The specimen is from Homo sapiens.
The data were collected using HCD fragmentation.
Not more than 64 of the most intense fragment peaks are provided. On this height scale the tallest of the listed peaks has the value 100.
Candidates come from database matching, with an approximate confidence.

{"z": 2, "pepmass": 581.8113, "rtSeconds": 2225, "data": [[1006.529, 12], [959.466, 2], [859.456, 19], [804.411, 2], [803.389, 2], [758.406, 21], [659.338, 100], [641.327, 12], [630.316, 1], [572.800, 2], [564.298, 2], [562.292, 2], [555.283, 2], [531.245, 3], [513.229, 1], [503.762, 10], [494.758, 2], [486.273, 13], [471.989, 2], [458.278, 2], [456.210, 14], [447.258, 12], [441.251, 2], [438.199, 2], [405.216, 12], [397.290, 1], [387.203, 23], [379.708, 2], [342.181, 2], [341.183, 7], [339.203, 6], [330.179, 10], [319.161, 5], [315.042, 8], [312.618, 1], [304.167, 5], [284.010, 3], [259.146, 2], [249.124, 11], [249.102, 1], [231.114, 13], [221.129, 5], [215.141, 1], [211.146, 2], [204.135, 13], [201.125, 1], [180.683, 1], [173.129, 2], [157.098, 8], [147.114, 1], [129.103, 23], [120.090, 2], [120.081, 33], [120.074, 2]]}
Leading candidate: GVFTVPDKDGK
Reliability: secure
PTMs: none
Explained intensity: 86%
Cleavages seen: 9 of 10
Precursor neutral mass: 1161.608 Da
Fragment ions:
ion	m/z
y1	147.114
y2	204.135
y3	319.161
y4	447.258
y5	562.292
y6	659.338
y7	758.406
y7^2	379.708
y8	859.456
y9	1006.529
y9^2	503.762
b2	157.098
b3	304.167
b4	405.216
y6-18	641.327
y9-18^2	494.758
b4-18	387.203
b5-18	486.273
a2	129.103
p-18^2	572.800
TV-28 internal	173.129
TV internal	201.125
FT-28 internal	221.129
FT-18 internal	231.114
FT internal	249.124
PDK internal	341.183
PDKD internal	456.210
PDKDG internal	513.229
imm F	120.081